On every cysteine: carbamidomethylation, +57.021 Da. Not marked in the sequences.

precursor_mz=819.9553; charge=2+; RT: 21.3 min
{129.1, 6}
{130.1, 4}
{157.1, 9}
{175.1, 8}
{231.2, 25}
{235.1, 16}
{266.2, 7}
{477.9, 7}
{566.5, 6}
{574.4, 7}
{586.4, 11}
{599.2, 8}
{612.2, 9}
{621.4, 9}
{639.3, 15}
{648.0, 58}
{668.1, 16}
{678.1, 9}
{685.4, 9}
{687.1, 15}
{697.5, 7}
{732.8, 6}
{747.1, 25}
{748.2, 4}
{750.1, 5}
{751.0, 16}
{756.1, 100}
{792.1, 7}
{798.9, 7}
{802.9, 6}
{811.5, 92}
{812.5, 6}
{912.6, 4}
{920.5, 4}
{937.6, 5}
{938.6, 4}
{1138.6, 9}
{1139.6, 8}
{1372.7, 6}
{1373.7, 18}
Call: RQAAAASAARPQDVVK (good)
Modifications: none | Chemical formula: C68H119N25O22 | Calculated mass: 1637.8962 Da | Precursor mass error: -0.1 ppm | Intensity explained: 23% | Backbone bonds with an ion: 6 of 15 | Protein's organism: Mycolicibacterium smegmatis | Neutral mass: 1637.896 Da
Fragment matches:
* 477.9 = b10^2
* 639.3 = b7-NH3
* 648.0 = b13^2
* 678.1 = y14^2
* 685.4 = y6
* 697.5 = b14^2
* 747.1 = b15^2
* 912.6 = y8
* 937.6 = b10-NH3

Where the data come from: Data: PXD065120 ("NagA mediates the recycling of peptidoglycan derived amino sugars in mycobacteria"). The sample material stems from Mycolicibacterium smegmatis. Sample conditions: material: whole cells; medium: Middlebrook 7H9; time: mid-exponential phase (OD600 0.8); genotype: nagA deletion mutant. Digestion: trypsin. Measured on Orbitrap Fusion. Fragments were measured at unit resolution, so match them within 0.5 m/z.